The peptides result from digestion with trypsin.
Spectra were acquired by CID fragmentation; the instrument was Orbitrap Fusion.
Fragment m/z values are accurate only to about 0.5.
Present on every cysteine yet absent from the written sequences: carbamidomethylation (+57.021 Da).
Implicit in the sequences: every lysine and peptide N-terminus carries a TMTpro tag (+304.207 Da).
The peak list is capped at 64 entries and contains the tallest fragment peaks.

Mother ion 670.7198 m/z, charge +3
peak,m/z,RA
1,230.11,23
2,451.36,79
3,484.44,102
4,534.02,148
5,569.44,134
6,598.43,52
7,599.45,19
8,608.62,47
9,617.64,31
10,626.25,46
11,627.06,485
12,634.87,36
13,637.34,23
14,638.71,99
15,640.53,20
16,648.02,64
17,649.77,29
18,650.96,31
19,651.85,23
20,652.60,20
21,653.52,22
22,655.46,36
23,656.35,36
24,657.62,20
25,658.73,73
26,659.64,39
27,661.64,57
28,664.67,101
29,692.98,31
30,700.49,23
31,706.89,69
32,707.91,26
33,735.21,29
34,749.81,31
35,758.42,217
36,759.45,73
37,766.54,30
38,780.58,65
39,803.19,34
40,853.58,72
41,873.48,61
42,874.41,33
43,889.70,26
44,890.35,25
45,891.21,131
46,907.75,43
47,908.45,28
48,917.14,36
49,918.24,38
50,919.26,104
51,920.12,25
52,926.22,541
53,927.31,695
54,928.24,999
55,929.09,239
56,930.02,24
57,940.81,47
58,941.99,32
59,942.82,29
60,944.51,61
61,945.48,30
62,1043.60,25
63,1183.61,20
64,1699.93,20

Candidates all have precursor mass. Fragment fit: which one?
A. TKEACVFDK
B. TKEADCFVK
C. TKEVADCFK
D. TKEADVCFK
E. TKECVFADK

(C)
b and y ions matched to peaks: 7 for A, 6 for B, 13 for C, 9 for D and 6 for E.

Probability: 0.99
Annotated peaks:
y1: 451.36
b3^2+: 484.44
b4^2+: 534.02
b5^2+: 569.44
y2: 598.43
y2 13C: 599.45
b6^2+: 627.06
parent-H2O^3+: 664.67
b7^2+: 706.89
y3: 758.42
y3 13C: 759.45
b8^2+: 780.58
y8^2+: 803.19
y4: 873.48
y4 13C: 874.41
y5: 944.51
y5 13C: 945.48
y6: 1043.60